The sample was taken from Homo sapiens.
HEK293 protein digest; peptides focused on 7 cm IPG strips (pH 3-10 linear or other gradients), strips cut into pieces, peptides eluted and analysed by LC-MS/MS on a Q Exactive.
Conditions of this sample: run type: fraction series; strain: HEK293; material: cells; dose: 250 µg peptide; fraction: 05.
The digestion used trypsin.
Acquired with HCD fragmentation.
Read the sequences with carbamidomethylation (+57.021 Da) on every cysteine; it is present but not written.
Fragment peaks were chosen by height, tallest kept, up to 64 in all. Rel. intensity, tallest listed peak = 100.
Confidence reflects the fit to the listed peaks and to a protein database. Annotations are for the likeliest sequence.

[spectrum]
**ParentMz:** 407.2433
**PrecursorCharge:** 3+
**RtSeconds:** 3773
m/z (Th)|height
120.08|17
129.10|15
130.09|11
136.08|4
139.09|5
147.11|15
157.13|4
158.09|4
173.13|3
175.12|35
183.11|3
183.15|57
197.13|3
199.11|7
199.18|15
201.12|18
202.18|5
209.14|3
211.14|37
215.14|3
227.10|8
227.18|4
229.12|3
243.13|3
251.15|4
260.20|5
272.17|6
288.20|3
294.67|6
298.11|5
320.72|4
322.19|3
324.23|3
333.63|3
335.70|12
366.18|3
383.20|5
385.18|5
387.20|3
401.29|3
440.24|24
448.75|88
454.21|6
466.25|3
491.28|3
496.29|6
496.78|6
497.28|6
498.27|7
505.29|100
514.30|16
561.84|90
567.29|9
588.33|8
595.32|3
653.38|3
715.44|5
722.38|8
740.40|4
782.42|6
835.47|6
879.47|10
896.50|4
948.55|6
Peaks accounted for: y1 +R at 175.12, y4 +PLE at 514.30, y5++ +R at 335.70, y7 +PE at 896.50, y7++ at 448.75, y8++ +L at 505.29, y9++ +L at 561.84, b2 +PL at 211.14, b3 +L at 324.23, y1-NH3 at 158.09, y4-H2O at 496.29, y5-NH3 at 653.38, y6-NH3 at 782.42, y7-NH3 at 879.47, y7-NH3++ at 440.24, y8-NH3++ at 496.78, a2 at 183.15, internal-PE-CO at 199.11, internal-LL-CO at 199.18, internal-LE-CO at 215.14, internal-PE at 227.10, internal-LL at 227.18, internal-LE at 243.13, internal-PER at 383.20, internal-PERPLE at 722.38, y8-NH3++ iso1 at 497.28
Interpretation: PLLPERPLER
Match confidence: secure, 99%
PTMs: none; Theoretical neutral mass: 1218.7085 Da; Share of listed intensity explained: 72%; Bonds covered: 6 of 9; Source protein: Histone-lysine N-methyltransferase, H3 lysine-36 specific (NSD1, Q96L73); Position in protein: 2276-2285